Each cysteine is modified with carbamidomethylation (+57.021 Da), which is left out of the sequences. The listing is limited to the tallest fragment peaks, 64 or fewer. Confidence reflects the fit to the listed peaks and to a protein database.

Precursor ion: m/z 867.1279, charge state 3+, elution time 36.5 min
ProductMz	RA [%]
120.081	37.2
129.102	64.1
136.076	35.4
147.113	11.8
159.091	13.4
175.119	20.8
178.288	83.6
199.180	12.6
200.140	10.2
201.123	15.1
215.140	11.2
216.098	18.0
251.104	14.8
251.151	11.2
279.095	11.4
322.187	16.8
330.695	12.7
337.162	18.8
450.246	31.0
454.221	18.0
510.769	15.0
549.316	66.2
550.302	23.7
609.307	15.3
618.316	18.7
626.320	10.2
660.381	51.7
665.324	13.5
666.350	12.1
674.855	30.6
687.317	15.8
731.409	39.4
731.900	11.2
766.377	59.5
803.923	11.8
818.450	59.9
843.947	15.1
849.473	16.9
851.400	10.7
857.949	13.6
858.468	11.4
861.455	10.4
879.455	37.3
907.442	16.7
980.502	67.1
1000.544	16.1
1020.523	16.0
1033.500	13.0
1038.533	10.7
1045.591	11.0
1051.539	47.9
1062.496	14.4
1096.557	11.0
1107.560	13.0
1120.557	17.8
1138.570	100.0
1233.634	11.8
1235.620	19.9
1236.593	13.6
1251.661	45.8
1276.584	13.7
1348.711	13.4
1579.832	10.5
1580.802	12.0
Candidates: {"AQHIVPCTISQLLSATLTDEVFR": "90%"}
Formula: C114H187N31O36S | Calculated monoisotopic mass: 2598.3476 Da | Precursor mass error: +5.5 ppm | Bonds covered: 17 of 22 | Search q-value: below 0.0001 | From protein: Replication protein A 32 kDa subunit (Rpa2, Q62193) | Residues: 43-65 | Protein's organism: Mus musculus | Stretches of unproven order: A1-H3, P6-T8, E20-V21
Fragment matches: 1138.57 (y10), 980.50 (y8), 549.32 (b5), 766.38 (y6), 1051.54 (y9), 1251.66 (y11), 731.41 (b13++), 879.46 (y7), 120.08 (imm(F)), 450.25 (b4), 674.86 (b12++), 550.30 (y4), 175.12 (y1), 1235.62 (b11), 337.16 (b3), 618.32 (b11++), 216.10 (internal SQ), 454.22 (b8++), 1120.56 (y10-H2O), 322.19 (y2), 907.44 (b8), 1020.52 (b9), 687.32 (internal PCTISQ), 609.31 (b11-H2O++), 201.12 (internal IS), 510.77 (b9++), 665.32 (y5), 1348.71 (b12), 1107.56 (b10), 666.35 (b12-NH3++), 1233.63 (y11-H2O), 215.14 (internal TI), 251.15 (internal HI), 1579.83 (y14), 861.46 (precursor-NH3+++)

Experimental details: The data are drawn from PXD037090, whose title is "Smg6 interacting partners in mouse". Sample origin: Mus musculus. Sample conditions: material: chromatoid body from testis; genotype: control (Smg6 floxed, Ngn3-Cre negative); extract: DDX4 immunoprecipitation (chromatoid body isolation). Digestion: trypsin. Instrument = LTQ Orbitrap Elite; fragmentation = HCD.